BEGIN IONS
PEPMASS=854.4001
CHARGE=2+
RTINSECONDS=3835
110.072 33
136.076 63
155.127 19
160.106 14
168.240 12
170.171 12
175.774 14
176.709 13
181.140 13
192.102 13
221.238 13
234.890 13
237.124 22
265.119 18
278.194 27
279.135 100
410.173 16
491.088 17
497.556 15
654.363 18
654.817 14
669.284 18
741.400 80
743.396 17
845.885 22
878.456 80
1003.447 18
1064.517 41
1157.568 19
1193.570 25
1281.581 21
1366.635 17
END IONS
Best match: YTYSEWHSFTQPR[+6.0201]
Estimated probability: 99%
Modifications: a heavy SILAC label on R13
Monoisotopic mass: 1706.7784 Da
Error: +4.2 ppm
Backbone bonds with an ion: 8 of 12
Neutral mass: 1706.786 Da
Peak identities:
181.14,y1 +R[+6.0201]
278.19,y2 +P
654.36,y5 +FTQ
741.40,y6 +S
878.46,y7 +H
1064.52,y8 +W
1193.57,y9 +E
265.12,b2 +YT
410.17,b3-H2O
237.12,a2
845.89,parent-NH3++
110.07,Imm-H
136.08,Imm-Y

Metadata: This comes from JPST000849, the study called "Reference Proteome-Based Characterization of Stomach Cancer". This sample is of Homo sapiens origin. Gastric cancer cell lysates mixed with a heavy SILAC-labelled reference proteome, digested, peptides fractionated, and fractions analysed by LC-MS/MS on a Q Exactive. Proteolytic enzyme: trypsin. Instrument and fragmentation method: Q Exactive, HCD.